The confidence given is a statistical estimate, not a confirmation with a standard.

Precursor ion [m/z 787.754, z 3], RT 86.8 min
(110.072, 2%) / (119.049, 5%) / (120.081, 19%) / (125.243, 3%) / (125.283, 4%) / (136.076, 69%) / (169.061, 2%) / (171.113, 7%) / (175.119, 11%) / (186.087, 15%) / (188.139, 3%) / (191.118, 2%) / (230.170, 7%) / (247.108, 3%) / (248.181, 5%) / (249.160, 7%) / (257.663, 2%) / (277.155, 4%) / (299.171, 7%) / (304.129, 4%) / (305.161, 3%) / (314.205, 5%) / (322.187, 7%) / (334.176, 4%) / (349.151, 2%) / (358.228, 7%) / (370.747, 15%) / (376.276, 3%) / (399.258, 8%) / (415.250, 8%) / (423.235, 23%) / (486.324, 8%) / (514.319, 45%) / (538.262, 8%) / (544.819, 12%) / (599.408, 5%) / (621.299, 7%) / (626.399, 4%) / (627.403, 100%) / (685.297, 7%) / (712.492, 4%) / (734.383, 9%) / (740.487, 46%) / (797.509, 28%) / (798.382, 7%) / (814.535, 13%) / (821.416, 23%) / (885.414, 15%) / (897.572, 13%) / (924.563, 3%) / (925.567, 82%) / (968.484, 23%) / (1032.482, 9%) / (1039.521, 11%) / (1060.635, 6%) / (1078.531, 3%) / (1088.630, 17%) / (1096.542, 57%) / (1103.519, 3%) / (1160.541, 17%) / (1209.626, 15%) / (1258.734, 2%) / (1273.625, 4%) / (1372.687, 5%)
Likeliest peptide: (tmt)-QGVLLGQYLGAFSLM(ox)DTFR - firm
Matched intensity: 88% | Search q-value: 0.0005 | Source protein: Uncharacterized protein (sdr16c5, A0A8C5AWS1) | Neutral mass: 2360.240 Da
Ion assignments: 120.081 is imm(F); 136.076 is imm(Y); 171.113 is int(LG); 175.119 is y1+; 186.087 is int(GQ); 230.170 is tag ion; 249.160 is int(YL-CO); 277.155 is int(YL); 299.171 is int(LGQ); 305.161 is y2-NH3+; 322.187 is y2+; 334.176 is int(YLG); 349.151 is int(GQY); 358.228 is b1+; 415.250 is b2+; 423.235 is y3+; 486.324 is a3+; 514.319 is b3+; 538.262 is y4+; 599.408 is a4+; 621.299 is y5-CH4SO+; 627.403 is b4+; 685.297 is y5+; 712.492 is a5+; 734.383 is y6-CH4SO+; 740.487 is b5+; 797.509 is b6+; 798.382 is y6+; 821.416 is y7-CH4SO+; 885.414 is y7+; 897.572 is a7+; 925.567 is b7+; 968.484 is y8-CH4SO+; 1032.482 is y8+; 1039.521 is y9-CH4SO+; 1060.635 is a8+; 1088.630 is b8+; 1096.542 is y10-CH4SO+; 1103.519 is y9+; 1160.541 is y10+; 1209.626 is y11-CH4SO+; 1258.734 is b10+; 1273.625 is y11+; 1372.687 is y12-CH4SO+

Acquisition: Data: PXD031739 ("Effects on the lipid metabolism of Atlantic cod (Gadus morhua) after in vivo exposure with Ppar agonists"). The biological source of the sample is Gadus morhua. Sample details: material: liver. enzyme=trypsin. Acquisition details: instrument Q Exactive, fragmentation HCD.